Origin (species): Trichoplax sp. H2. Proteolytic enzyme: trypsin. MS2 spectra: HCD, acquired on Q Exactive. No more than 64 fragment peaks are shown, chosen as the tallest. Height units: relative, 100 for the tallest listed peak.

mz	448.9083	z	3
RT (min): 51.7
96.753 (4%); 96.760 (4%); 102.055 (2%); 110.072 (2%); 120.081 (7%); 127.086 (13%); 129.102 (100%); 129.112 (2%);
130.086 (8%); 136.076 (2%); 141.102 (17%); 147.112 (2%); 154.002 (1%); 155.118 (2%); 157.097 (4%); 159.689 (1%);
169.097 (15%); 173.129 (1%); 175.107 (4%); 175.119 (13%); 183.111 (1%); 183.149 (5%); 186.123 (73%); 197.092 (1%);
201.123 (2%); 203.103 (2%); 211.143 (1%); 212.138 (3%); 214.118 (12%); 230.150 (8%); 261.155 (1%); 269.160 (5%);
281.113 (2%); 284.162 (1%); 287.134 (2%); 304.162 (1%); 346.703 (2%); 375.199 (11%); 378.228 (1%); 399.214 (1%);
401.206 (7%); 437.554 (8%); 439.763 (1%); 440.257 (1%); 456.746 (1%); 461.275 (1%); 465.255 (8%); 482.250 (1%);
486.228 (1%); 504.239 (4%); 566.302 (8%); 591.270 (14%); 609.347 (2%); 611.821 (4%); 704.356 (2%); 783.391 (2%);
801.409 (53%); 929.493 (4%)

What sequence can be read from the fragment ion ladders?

Precursor record: m/z 448.9083 | charge 3+ | neutral mass 1343.703 Da.

y series, read from the C-terminus, beginning at water plus a proton (19.018):
y1 175.119: +156.101 = R
y2 304.162: +129.043 = E
y3 375.199: +71.037 = A
y4 504.239: +129.040 = E
y5 591.270: +87.031 = S
y6 704.356: +113.086 = L/I
y7 801.409: +97.053 = P
y8 929.493: +128.084 = K
Difference between MH+ and the last y ion: 415.22 = an unread stretch

Partial sequence: [415.22 Da]KPLSEAER. I and L are not distinguished.

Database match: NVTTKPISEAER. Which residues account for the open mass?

- NVTT: calculated 415.207, observed 415.22
Its calculated mass is 1343.704 Da, and the precursor gives 1343.703.

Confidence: 0.99
Annotated peaks: 102.055 = E immonium | 129.112 = R immonium | 173.129 = internal VT-CO | 175.107 = internal TT-CO | 175.119 = y1 | 183.111 = internal VT-H2O | 183.149 = internal PI-CO | 186.123 = a2 | 197.092 = b2-NH3 | 201.123 = internal VT | 203.103 = internal TT | 211.143 = internal PI | 212.138 = internal TK-H2O | 214.118 = b2 | 230.150 = internal TK | 287.134 = y2-NH3 | 304.162 = y2 | 375.199 = y3 | 401.206 = y7++ | 456.746 = y8-NH3++ | 465.255 = y8++ | 486.228 = y4-H2O | 504.239 = y4 | 566.302 = y10++ | 591.270 = y5 | 704.356 = y6 | 783.391 = y7-H2O | 801.409 = y7 | 929.493 = y8